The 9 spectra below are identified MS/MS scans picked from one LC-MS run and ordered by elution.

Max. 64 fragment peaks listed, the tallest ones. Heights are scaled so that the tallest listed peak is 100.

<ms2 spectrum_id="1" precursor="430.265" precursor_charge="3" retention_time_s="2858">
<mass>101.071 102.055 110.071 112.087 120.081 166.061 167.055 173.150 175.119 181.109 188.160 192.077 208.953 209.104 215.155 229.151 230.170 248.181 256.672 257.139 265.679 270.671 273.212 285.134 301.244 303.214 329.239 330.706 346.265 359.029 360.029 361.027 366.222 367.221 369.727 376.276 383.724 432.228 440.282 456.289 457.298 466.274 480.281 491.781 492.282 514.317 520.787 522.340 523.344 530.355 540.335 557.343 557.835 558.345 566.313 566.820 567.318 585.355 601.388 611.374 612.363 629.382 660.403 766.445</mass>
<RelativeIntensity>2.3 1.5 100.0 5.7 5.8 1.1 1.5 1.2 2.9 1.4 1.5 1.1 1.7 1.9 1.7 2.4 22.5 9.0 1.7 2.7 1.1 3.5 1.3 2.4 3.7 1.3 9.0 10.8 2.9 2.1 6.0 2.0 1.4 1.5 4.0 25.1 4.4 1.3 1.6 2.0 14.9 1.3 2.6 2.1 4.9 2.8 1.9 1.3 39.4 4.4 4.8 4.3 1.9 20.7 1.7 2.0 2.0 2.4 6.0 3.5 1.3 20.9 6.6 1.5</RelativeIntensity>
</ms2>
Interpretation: [TMT6plex]-VQTAHFK[TMT6plex]
Confidence: 0.99
Annotation: 376.276 [y1], 523.344 [y2], 660.403 [y3], 330.706 [y3^2], 366.222 [y4^2], 329.239 [b1], 457.298 [b2], 558.345 [b3], 629.382 [b4], 766.445 [b5], 383.724 [b5^2], 540.335 [b3-18], 611.374 [b4-18], 301.244 [a1], 530.355 [a3], 601.388 [a4], 181.109 [internal AH-28], 209.104 [internal AH], 257.139 [internal HF-28], 285.134 [internal HF], 101.071 [imm Q], 110.071 [imm H], 120.081 [imm F], 230.170 [whole tag]

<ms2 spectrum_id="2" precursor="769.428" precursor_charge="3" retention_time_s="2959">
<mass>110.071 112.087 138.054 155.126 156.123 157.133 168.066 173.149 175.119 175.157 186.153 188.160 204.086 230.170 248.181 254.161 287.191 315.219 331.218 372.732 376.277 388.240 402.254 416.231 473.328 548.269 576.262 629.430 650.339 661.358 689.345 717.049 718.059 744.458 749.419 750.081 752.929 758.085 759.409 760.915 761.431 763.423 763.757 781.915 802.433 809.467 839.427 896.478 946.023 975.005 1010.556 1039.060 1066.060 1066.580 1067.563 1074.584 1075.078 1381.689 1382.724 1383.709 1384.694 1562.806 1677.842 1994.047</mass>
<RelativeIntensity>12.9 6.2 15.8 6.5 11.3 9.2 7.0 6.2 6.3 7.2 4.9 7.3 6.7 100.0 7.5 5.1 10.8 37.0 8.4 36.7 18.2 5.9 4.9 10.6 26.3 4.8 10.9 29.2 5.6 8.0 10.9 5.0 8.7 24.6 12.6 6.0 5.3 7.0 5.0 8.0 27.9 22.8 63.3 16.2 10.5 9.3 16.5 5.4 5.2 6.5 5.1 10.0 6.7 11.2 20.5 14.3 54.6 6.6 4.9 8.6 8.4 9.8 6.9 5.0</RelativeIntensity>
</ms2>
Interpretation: [TMT6plex]-GEC[Carbamidomethyl]IISSNK[TMT6plex]DDRPK[TMT6plex]
Confidence: 0.99
Annotation: 376.277 [y1], 473.328 [y2], 629.430 [y3], 315.219 [y3^2], 744.458 [y4], 372.732 [y4^2], 752.929 [y9^2], 809.467 [y10^2], 946.023 [y12^2], 1010.556 [y13^2], 287.191 [b1], 416.231 [b2], 576.262 [b3], 689.345 [b4], 802.433 [b5], 1562.806 [b10], 781.915 [b10^2], 1677.842 [b11], 839.427 [b11^2], 388.240 [a2], 548.269 [a3], 661.358 [a4], 763.423 [prec-18^3], 763.757 [prec-17^3], 254.161 [internal RP], 112.087 [imm R-17], 230.170 [whole tag]

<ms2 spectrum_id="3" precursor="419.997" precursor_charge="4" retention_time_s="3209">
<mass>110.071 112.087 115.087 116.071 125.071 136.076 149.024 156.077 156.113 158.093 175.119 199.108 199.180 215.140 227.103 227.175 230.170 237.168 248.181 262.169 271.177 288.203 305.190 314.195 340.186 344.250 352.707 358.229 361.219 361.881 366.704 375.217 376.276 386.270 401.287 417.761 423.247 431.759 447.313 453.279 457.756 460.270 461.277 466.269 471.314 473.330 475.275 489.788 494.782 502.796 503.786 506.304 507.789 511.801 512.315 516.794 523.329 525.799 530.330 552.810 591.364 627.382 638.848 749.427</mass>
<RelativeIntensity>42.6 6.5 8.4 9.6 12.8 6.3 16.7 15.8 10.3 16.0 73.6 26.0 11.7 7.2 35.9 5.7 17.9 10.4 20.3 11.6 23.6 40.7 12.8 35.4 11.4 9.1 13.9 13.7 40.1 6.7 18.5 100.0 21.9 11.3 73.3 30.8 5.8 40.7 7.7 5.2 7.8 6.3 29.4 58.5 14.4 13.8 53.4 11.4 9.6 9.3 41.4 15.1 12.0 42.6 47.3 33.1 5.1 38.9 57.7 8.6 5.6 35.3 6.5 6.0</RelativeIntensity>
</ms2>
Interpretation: [TMT6plex]-RHPELSTPELLR
Confidence: 0.99
Annotation: 175.119 [y1], 288.203 [y2], 401.287 [y3], 530.330 [y4], 627.382 [y5], 314.195 [y5^2], 386.270 [b1], 523.329 [b2], 262.169 [b2^2], 749.427 [b4], 375.217 [b4^2], 431.759 [b5^2], 475.275 [b6^2], 525.799 [b7^2], 638.848 [b9^2], 158.093 [y1-17], 271.177 [y2-17], 512.315 [y4-18], 305.190 [y5-18^2], 506.304 [b2-17], 366.704 [b4-17^2], 423.247 [b5-17^2], 466.269 [b6-18^2], 516.794 [b7-18^2], 199.108 [internal TP], 199.180 [internal LL-28], 227.103 [internal PE], 227.175 [internal LL], 340.186 [internal PEL], 110.071 [imm H], 112.087 [imm R-17], 230.170 [whole tag]

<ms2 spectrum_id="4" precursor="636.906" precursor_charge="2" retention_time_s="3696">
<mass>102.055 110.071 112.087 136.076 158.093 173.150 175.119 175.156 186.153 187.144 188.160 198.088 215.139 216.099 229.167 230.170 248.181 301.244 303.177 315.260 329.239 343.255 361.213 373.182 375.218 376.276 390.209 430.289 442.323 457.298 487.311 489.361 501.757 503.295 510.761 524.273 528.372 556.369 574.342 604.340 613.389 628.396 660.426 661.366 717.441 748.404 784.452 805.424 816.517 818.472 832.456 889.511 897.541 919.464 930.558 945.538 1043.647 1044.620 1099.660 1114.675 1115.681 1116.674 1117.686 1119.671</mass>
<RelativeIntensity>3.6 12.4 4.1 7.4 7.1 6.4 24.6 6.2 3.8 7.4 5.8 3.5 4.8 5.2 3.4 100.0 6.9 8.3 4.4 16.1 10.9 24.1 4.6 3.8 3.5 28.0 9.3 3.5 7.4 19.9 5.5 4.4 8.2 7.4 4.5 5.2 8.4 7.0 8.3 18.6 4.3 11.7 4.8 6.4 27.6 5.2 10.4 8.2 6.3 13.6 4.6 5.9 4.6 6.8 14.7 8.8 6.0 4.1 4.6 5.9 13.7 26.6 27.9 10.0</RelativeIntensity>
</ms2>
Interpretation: [TMT6plex]-LNVGGNIK[TMT6plex]
Confidence: 0.99
Annotation: 376.276 [y1], 489.361 [y2], 660.426 [y4], 717.441 [y5], 816.517 [y6], 930.558 [y7], 343.255 [b1], 457.298 [b2], 556.369 [b3], 613.389 [b4], 784.452 [b6], 897.541 [b7], 315.260 [a1], 528.372 [a3], 628.396 [prec-17^2], 230.170 [whole tag]

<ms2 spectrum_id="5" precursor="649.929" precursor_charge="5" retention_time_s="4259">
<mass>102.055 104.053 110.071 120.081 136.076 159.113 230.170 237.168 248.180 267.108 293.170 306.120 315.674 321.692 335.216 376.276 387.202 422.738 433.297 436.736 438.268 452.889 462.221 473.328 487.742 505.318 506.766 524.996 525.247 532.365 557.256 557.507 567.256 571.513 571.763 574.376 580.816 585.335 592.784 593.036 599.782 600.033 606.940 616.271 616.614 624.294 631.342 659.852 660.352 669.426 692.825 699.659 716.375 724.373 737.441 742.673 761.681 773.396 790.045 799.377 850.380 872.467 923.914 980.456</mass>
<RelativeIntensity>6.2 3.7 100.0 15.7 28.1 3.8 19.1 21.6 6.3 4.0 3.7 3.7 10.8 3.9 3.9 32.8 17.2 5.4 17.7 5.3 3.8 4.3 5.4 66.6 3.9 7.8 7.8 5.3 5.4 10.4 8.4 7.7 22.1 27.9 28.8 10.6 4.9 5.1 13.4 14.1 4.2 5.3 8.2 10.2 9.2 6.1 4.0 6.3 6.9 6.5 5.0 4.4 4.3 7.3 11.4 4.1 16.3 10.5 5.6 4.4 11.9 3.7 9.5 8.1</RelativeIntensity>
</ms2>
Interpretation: [TMT6plex]-REDSEQC[Carbamidomethyl]IHAEDFIHEGIIYTPK[TMT6plex]
Confidence: 0.99
Annotation: 376.276 [y1], 473.328 [y2], 237.168 [y2^2], 574.376 [y3], 737.441 [y4], 315.674 [b3^2], 487.742 [b6^2], 624.294 [b8^2], 692.825 [b9^2], 462.221 [b9^3], 850.380 [b12^2], 567.256 [b12^3], 923.914 [b13^2], 980.456 [b14^2], 699.659 [b15^3], 742.673 [b16^3], 761.681 [b17^3], 799.377 [b18^3], 267.108 [internal HE], 102.055 [imm E], 110.071 [imm H], 120.081 [imm F], 136.076 [imm Y], 230.170 [whole tag]

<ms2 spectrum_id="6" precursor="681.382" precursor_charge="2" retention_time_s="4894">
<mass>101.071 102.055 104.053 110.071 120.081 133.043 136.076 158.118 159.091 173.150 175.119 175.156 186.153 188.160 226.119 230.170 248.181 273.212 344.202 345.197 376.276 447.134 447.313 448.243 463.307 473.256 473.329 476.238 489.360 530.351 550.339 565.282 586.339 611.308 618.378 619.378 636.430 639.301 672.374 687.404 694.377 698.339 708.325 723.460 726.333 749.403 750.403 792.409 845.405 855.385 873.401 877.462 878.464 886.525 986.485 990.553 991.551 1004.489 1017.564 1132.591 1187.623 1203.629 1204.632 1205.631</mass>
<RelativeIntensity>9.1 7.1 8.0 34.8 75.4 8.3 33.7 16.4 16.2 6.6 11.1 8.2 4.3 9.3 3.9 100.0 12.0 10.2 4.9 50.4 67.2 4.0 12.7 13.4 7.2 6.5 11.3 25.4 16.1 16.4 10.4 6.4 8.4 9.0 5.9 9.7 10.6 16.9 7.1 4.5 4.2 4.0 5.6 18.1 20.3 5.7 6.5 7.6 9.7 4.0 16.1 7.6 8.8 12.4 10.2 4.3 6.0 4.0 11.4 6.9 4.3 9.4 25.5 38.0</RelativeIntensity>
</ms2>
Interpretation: [TMT6plex]-DMYSFLK[TMT6plex]
Confidence: 0.99
Annotation: 376.276 [y1], 489.360 [y2], 636.430 [y3], 723.460 [y4], 886.525 [y5], 1017.564 [y6], 345.197 [b1], 476.238 [b2], 639.301 [b3], 726.333 [b4], 873.401 [b5], 986.485 [b6], 708.325 [b4-18], 855.385 [b5-18], 448.243 [a2], 611.308 [a3], 698.339 [a4], 845.405 [a5], 672.374 [prec-18^2], 104.053 [imm M], 120.081 [imm F], 136.076 [imm Y], 230.170 [whole tag]

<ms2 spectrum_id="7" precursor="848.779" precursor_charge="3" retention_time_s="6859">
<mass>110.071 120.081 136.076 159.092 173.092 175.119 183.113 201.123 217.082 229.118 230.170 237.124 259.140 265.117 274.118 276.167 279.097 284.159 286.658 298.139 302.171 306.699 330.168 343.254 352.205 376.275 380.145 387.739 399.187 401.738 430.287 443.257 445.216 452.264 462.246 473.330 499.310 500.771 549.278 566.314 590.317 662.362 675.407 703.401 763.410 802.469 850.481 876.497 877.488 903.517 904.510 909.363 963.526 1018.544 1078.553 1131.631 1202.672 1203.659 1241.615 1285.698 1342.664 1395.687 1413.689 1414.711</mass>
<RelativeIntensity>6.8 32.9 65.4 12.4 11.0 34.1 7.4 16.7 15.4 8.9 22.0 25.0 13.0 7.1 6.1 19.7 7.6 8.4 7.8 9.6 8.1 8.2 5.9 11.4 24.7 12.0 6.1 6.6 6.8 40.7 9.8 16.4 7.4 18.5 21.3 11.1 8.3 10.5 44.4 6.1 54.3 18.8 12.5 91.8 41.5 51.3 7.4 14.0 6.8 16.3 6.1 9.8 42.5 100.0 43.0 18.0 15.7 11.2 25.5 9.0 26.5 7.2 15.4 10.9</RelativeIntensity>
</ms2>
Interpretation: [TMT6plex]-LSC[Carbamidomethyl]LVTDLATYDSLTISWTR
Confidence: 0.99
Annotation: 175.119 [y1], 276.167 [y2], 462.246 [y3], 549.278 [y4], 662.362 [y5], 763.410 [y6], 876.497 [y7], 963.526 [y8], 1078.553 [y9], 1241.615 [y10], 1342.664 [y11], 1413.689 [y12], 343.254 [b1], 430.287 [b2], 590.317 [b3], 703.401 [b4], 802.469 [b5], 903.517 [b6], 1018.544 [b7], 1131.631 [b8], 1202.672 [b9], 259.140 [y2-17], 445.216 [y3-17], 1395.687 [y12-18], 1285.698 [b10-18], 675.407 [a4], 173.092 [internal AT], 183.113 [internal VT-18], 201.123 [internal VT], 217.082 [internal TD], 229.118 [internal DL], 237.124 [internal TY-28], 265.117 [internal TY], 274.118 [internal SW], 279.097 [internal YD], 284.159 [internal SLT-18], 302.171 [internal SLT], 330.168 [internal TDL], 380.145 [internal TYD], 136.076 [imm Y], 159.092 [imm W], 230.170 [whole tag]

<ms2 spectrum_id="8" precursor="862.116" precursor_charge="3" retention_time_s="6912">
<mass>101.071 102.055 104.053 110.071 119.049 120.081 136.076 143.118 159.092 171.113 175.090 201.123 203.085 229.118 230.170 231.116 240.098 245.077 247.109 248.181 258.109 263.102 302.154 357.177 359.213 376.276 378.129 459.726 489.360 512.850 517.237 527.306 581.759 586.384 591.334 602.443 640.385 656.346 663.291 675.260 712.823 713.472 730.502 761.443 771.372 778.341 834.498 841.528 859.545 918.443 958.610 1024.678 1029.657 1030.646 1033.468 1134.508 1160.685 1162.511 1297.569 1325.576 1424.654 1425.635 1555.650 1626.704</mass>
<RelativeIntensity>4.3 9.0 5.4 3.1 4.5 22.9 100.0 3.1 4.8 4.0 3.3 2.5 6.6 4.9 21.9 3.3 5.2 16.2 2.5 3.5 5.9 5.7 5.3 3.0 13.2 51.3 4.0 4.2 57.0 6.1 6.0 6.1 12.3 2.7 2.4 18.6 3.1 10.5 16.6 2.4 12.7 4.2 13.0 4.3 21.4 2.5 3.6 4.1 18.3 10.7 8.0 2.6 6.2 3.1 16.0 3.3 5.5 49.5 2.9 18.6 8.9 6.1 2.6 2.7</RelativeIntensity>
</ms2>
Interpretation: [TMT6plex]-EPAEDFDEYVMAVEQIIK[TMT6plex]
Confidence: 0.99
Annotation: 376.276 [y1], 489.360 [y2], 602.443 [y3], 730.502 [y4], 859.545 [y5], 958.610 [y6], 1029.657 [y7], 1160.685 [y8], 359.213 [b1], 527.306 [b3], 656.346 [b4], 771.372 [b5], 918.443 [b6], 1033.468 [b7], 1162.511 [b8], 1325.576 [b9], 1424.654 [b10], 713.472 [y4-17], 841.528 [y5-18], 143.118 [internal AV-28], 171.113 [internal AV], 175.090 [internal MA-28], 201.123 [internal VE-28], 203.085 [internal MA], 229.118 [internal VE], 231.116 [internal VM], 240.098 [internal EQ-18], 245.077 [internal ED], 258.109 [internal EQ], 263.102 [internal DF], 302.154 [internal VMA], 357.177 [internal VEQ], 378.129 [internal DFD], 675.260 [internal PAEDFD], 101.071 [imm Q], 102.055 [imm E], 104.053 [imm M], 120.081 [imm F], 136.076 [imm Y], 230.170 [whole tag]

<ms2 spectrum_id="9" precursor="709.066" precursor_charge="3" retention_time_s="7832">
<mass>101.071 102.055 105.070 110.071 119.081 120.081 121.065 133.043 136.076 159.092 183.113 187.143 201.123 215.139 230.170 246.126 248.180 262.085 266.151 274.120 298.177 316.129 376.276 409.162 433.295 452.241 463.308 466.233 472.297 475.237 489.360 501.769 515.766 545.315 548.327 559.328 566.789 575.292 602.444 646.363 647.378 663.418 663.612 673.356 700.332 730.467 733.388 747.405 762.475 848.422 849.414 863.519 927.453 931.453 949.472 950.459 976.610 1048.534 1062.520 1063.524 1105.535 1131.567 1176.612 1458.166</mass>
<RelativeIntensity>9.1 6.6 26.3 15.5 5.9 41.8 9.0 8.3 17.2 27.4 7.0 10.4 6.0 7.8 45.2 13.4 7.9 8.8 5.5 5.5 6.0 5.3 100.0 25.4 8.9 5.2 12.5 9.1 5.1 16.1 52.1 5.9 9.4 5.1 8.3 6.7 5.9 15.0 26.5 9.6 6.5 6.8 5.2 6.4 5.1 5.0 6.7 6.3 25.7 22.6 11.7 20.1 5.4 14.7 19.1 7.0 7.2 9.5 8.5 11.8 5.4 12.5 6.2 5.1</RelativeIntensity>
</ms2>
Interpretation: [TMT6plex]-ELSSSDTVTLTC[Carbamidomethyl]LIK[TMT6plex]
Confidence: 0.99
Annotation: 376.276 [y1], 489.360 [y2], 602.444 [y3], 762.475 [y4], 863.519 [y5], 976.610 [y6], 472.297 [b2], 559.328 [b3], 646.363 [b4], 733.388 [b5], 848.422 [b6], 949.472 [b7], 1048.534 [b8], 931.453 [b7-18], 1131.567 [b9-18], 102.055 [imm E], 133.043 [imm C(cam)], 230.170 [whole tag]

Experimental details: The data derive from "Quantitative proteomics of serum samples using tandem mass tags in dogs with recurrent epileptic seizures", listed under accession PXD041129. Sample species: Canis lupus. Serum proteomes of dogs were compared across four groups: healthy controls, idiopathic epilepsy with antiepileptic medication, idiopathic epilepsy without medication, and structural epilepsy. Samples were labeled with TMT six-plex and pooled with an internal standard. Serum proteins reduced, alkylated, acetone precipitated, trypsin digested, TMT six-plex labeled, combined with internal standard pool; nanoLC C18 120 min gradient, Q Exactive Plus DDA Top8. Sample details: material: serum. Digestion protease: trypsin.